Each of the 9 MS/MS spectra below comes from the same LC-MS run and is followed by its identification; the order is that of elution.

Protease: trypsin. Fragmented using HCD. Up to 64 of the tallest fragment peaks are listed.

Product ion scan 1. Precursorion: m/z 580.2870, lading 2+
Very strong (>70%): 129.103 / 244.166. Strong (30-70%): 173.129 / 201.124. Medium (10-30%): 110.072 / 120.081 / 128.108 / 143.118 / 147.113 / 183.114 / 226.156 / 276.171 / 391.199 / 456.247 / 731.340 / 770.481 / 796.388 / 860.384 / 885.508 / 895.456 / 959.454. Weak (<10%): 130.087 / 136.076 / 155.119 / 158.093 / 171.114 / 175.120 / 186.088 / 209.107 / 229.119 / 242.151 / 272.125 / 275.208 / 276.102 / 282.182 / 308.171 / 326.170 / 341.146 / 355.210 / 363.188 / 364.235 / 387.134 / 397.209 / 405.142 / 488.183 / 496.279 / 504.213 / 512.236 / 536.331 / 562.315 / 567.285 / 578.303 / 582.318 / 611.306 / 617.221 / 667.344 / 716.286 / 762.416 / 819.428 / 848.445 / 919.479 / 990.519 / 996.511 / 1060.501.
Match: VTVEM[Oxidation]QPDPK (confidence 99%)
Matched intensity: 58% | Bonds covered: 7 of 9 | Residues the ladder does not order: M5-Q6, P7-D8
Annotated peaks: y1-18 at 129.103, y1-17 at 130.087, y1 at 147.113, a2 at 173.129, b2-18 at 183.114, b2 at 201.124, y2-18 at 226.156, y2 at 244.166, b3-18 at 282.182, internal QPD at 341.146, internal EM[Oxidation]Q-18 at 387.134, internal EM[Oxidation]Q at 405.142, y4 at 456.247, internal M[Oxidation]QPD at 488.183, internal VEM[Oxidation]Q at 504.213, y5-17 at 567.285, y6-64 at 667.344, y6 at 731.340, y7-64 at 796.388, y7 at 860.384, y8-64 at 895.456, y8 at 959.454, y9 at 1060.501

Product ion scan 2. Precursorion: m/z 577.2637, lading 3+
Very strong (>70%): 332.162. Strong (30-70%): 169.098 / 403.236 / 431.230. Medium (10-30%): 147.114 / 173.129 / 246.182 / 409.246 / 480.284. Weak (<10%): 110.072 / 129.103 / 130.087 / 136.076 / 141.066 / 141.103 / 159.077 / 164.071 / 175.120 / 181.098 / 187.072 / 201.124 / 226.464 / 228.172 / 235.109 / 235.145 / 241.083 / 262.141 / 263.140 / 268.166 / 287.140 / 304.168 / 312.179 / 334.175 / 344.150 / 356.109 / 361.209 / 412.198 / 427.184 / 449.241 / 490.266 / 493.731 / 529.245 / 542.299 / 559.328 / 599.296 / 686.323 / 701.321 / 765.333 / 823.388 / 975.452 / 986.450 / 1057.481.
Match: SLEEDVAYHTTGDHR (confidence 90%)
Matched intensity: 14% | Bonds covered: 7 of 14 | Residues the ladder does not order: S1-L2, E3-V6, T10-D13
Annotated peaks: immonium H at 110.072, immonium Y at 136.076, a2 at 173.129, y1 at 175.120, b2 at 201.124, y2 at 312.179, y7^2 at 412.198, y8^2 at 493.731, y9^2 at 529.245, y6 at 686.323, y13^2 at 765.333, y7 at 823.388, y8 at 986.450, y9 at 1057.481

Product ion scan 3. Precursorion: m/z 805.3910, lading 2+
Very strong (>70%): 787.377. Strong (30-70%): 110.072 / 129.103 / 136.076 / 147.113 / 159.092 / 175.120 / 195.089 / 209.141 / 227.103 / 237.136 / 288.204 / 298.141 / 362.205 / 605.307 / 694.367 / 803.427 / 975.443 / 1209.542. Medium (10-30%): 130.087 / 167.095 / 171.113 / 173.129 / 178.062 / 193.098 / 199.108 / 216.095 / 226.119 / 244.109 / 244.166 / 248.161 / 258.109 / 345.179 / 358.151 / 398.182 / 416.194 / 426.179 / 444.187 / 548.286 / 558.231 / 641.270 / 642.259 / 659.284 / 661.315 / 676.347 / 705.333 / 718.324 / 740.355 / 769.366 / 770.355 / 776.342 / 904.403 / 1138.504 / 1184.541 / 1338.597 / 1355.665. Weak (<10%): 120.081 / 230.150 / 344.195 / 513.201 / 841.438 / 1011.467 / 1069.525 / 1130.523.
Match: ISPQDNNFPGLHDR (confidence 90%)
Matched intensity: 14% | Bonds covered: 6 of 13 | Residues the ladder does not order: I1-S2, P3-Q4, P9-D13
Annotated peaks: immonium H at 110.072, immonium F at 120.081, a2 at 173.129, y1 at 175.120, y6-18 at 676.347, y6 at 694.367, y12^2 at 705.333, b13^2 at 718.324, y7 at 841.438, y9 at 1069.525, y10 at 1184.541

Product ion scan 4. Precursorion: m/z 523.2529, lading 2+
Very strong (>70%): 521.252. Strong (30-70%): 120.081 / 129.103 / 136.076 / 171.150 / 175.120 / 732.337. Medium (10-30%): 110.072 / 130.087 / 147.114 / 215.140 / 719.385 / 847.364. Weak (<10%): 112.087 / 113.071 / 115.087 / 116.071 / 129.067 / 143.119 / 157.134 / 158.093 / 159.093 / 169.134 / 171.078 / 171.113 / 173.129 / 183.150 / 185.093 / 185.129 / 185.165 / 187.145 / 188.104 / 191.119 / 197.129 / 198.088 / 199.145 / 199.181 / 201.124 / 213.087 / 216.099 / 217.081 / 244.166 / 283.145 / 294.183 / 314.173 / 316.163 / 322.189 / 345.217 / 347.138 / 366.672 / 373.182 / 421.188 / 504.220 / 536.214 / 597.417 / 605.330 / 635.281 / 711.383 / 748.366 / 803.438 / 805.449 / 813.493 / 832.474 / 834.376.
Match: VVDPVDMDR (confidence 99%)
Matched intensity: 26% | Bonds covered: 6 of 8 | Residues the ladder does not order: M7-D8
Annotated peaks: immonium R-17 at 112.087, y1-17 at 158.093, a2 at 171.150, y1 at 175.120, b2 at 199.145, b3 at 314.173, y6^2 at 366.672, y3 at 421.188, y4 at 536.214, y5 at 635.281, y6 at 732.337, y7 at 847.364

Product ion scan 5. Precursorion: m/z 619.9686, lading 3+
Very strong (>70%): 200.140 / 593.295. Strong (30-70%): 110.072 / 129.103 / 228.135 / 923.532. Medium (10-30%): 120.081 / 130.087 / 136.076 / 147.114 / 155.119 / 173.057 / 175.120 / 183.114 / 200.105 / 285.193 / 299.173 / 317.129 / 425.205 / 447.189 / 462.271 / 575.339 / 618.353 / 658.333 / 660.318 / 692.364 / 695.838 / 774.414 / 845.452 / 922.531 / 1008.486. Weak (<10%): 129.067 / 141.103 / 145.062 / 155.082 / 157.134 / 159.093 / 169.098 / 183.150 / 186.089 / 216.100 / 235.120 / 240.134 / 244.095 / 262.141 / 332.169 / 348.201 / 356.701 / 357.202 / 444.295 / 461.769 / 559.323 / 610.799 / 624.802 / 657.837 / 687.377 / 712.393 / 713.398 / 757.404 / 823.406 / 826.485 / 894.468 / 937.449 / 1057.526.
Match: DGASGGVASVYHVGPNGWK (confidence 90%)
Matched intensity: 23% | Bonds covered: 8 of 18 | Residues the ladder does not order: D1-G2, S4-V7, A8-V10, G14-W18
Annotated peaks: immonium H at 110.072, y1-18 at 129.103, y1-17 at 130.087, immonium Y at 136.076, a2 at 145.062, y1 at 147.114, immonium W at 159.093, b2 at 173.057, a3 at 216.100, b3 at 244.095, y12^2 at 657.837, y6 at 658.333, y7 at 757.404, y8 at 894.468, y9 at 1057.526

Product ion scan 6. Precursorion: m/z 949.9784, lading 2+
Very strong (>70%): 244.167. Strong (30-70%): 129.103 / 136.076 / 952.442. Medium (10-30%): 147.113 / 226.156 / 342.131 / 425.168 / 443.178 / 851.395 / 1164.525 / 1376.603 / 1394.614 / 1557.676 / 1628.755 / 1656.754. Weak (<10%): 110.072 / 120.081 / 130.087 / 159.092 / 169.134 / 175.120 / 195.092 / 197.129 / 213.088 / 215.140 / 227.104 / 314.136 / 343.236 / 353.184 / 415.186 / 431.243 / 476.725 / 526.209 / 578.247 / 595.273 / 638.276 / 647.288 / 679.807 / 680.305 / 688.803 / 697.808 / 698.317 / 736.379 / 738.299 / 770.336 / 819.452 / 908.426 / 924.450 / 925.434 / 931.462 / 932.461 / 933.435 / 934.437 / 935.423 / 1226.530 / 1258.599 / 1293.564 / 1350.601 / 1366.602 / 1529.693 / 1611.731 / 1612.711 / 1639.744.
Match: KIQDGVFDVSNESYGIK (confidence 90%)
Matched intensity: 22% | Bonds covered: 4 of 16 | Residues the ladder does not order: K1-Q3, D4-V6, F7-G15
Annotated peaks: immonium F at 120.081, y1-18 at 129.103, y1-17 at 130.087, immonium Y at 136.076, y1 at 147.113, y11 at 1258.599, y14 at 1529.693, b15 at 1639.744

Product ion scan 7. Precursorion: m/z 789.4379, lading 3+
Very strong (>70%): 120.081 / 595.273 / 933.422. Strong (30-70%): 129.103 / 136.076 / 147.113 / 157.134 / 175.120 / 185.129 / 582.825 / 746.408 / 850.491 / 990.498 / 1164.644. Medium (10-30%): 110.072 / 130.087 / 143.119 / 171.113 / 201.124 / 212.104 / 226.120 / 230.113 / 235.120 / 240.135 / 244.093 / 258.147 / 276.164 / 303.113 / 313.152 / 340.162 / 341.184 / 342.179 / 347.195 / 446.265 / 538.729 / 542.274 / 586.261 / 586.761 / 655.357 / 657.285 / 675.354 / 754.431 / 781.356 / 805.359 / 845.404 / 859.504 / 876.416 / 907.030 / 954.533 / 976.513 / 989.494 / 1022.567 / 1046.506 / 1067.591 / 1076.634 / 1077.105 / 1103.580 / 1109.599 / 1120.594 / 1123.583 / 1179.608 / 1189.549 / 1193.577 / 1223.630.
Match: VDPNQIPRPIPNASIVLHETR (confidence 90%)
Matched intensity: 14% | Bonds covered: 8 of 20 | Residues the ladder does not order: V1-Q5, P7-A13, S14-I15, H18-E19
Annotated peaks: immonium H at 110.072, y1 at 175.120, y2 at 276.164, y4 at 542.274, y5 at 655.357, y6 at 754.431, y15^2 at 850.491, y16^2 at 907.030, y8 at 954.533, y19-18^2 at 1067.591
Likely co-fragmented peptide: AIATSAPQSSQEFLGADDEVAEK (3+, m/z 788.71): y1 at 147.113, b2 at 185.129, y3 at 347.195, y4 at 446.265, y7 at 805.359, y9 at 933.422, y10 at 1046.506, y11 at 1193.577

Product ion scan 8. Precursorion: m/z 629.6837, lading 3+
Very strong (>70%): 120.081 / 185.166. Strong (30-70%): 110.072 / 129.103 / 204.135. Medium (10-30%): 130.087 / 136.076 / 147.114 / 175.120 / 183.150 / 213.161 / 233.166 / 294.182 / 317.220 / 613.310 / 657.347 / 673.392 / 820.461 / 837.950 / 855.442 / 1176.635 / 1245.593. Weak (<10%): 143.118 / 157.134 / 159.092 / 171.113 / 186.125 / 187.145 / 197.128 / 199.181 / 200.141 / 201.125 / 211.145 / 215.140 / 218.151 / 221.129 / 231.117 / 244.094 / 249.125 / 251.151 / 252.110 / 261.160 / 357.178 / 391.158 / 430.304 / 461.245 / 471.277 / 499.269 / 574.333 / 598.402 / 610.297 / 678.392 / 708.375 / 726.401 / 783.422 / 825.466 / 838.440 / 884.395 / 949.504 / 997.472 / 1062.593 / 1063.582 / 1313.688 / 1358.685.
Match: IVFTIHNLEFGADLIGK (confidence 99%)
Matched intensity: 69% | Bonds covered: 11 of 16 | Residues the ladder does not order: I1-V2, F3-I5, G11-D13
Annotated peaks: immonium H at 110.072, immonium F at 120.081, y1-18 at 129.103, y1-17 at 130.087, internal IG-28 at 143.118, y1 at 147.114, internal IG at 171.113, a2 at 185.166, y2-18 at 186.125, internal TI-28 at 187.145, internal TI-18 at 197.128, y2 at 204.135, b2 at 213.161, internal TI at 215.140, internal FT-28 at 221.129, internal GAD at 244.094, internal FT at 249.125, internal IH at 251.151, internal HN at 252.110, y3 at 317.220, internal NLE at 357.178, y4 at 430.304, internal FTIH at 499.269, y12^2 at 657.347, y7 at 673.392, y8 at 820.461, b7 at 825.466, y15^2 at 837.950, y9 at 949.504, y10 at 1062.593, y11 at 1176.635, y12 at 1313.688

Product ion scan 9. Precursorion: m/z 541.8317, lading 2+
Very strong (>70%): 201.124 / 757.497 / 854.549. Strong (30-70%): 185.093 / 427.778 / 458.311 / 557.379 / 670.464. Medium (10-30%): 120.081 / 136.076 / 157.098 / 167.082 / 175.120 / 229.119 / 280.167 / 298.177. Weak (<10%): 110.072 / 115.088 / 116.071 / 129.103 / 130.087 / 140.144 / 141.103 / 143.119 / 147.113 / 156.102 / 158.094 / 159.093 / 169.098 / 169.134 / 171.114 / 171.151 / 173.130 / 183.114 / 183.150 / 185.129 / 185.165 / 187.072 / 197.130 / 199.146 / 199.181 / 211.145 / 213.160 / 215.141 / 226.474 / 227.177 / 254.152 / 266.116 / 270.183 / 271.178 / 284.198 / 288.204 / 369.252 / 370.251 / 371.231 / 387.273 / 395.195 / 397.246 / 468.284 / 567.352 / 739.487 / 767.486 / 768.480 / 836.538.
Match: DLPSLVAVLR (confidence 99%)
Matched intensity: 80% | Bonds covered: 8 of 9 | Residues the ladder does not order: D1-L2
Annotated peaks: internal VA-28 at 143.119, internal PS-28 at 157.098, y1-17 at 158.094, internal PS-18 at 167.082, internal VA at 171.114, y1 at 175.120, internal LP-28 at 183.150, internal PS at 185.093, internal LV-28 at 185.165, a2 at 201.124, internal LP at 211.145, internal LV at 213.160, b2 at 229.119, internal VAV at 270.183, y2-17 at 271.178, internal LVA at 284.198, y2 at 288.204, a3 at 298.177, y3-17 at 370.251, internal SLVA at 371.231, y3 at 387.273, b4-18 at 395.195, internal PSLV at 397.246, y8^2 at 427.778, y4 at 458.311, internal PSLVA at 468.284, y5 at 557.379, internal PSLVAV at 567.352, y6 at 670.464, y7-18 at 739.487, y7 at 757.497, y8-18 at 836.538, y8 at 854.549